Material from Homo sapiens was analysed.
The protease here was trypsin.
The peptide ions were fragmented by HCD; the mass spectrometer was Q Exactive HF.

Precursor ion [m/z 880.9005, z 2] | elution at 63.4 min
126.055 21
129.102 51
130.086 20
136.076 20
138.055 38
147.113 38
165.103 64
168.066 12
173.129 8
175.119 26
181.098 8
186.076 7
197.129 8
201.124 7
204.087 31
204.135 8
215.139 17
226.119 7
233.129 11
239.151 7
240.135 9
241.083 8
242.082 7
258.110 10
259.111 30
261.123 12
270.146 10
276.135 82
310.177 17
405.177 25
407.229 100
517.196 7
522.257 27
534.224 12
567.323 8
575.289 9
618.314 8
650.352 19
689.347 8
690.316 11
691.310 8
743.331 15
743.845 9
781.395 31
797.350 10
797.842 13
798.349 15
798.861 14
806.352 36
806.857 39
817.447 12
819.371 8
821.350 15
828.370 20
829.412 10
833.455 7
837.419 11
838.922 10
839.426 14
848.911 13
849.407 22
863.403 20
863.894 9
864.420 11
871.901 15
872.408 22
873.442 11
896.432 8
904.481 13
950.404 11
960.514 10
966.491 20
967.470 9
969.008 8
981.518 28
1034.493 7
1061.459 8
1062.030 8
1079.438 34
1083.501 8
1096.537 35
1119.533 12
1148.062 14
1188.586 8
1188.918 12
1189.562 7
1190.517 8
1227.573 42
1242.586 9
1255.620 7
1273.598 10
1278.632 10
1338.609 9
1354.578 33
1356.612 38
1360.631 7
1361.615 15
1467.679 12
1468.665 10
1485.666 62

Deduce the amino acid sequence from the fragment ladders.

The precursor sits at m/z 880.9005 with charge 2+, so the neutral mass is 1759.786 Da.

Take water plus a proton (19.018) as the start and read the y series from the C-terminus:
y1 147.113: +128.095 = K
y2 310.177: +163.064 = Y
y3 407.229: +97.052 = P
y4 522.257: +115.028 = D
y5 650.352: +128.095 = K
y6 781.395: +131.043 = M
y8 981.518: +200.123 = a gap that may be L/I + S, or T + V (this step gives no order)
y9 1096.537: +115.019 = D
y10 1227.573: +131.036 = M
y11 1356.612: +129.039 = E
y12 1485.666: +129.054 = E
What remains between the final y ion and the whole peptide (MH+)? 275.13 = a gap that may be F + Q, or K + M(+15.99) (this step gives no order)

Here is the b series, read from the N-terminus and starting from a proton (1.007):
b2 276.135: +275.128 = a gap that may be F + Q, or K + M(+15.99) (this step gives no order)
b3 405.177: +129.042 = E
b4 534.224: +129.047 = E
b(n) 1354.578: +820.354 = a stretch that the mass alone does not identify
From the final b ion to the full peptide (MH+, water subtracted): 388.21 = a stretch that the mass alone does not identify

From these steps alone: [gap 275.128]EEMD[gap 200.123]MKDPYK.

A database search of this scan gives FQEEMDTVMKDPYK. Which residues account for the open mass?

The gap of 275.128 is FQ, calculated 275.127.
The gap of 200.123 is TV, calculated 200.116.
The peptide's calculated mass is 1759.780 Da.

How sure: firm
Assigned peaks:
y3	407.229
b2	276.135
y12	1485.666
y1-H2O	129.102
y10	1227.573
y11	1356.612
y1	147.113
y9	1096.537
b11	1354.578
y6	781.395
b2-NH3	259.111
y8	981.518
y4	522.257
b3	405.177
parent-H2O++ 13C	872.408
imm Y	136.076
y1-NH3	130.086
y5	650.352
y2	310.177
y13-H2O++	798.349
parent-H2O++	871.901
y12++	743.331
y13-NH3++	798.861
internal-PY	261.123
b4	534.224
internal-PY-CO	233.129
internal-QE	258.110
y11-H2O	1338.609
internal-TV-CO	173.129
b4-NH3	517.196
internal-TV	201.124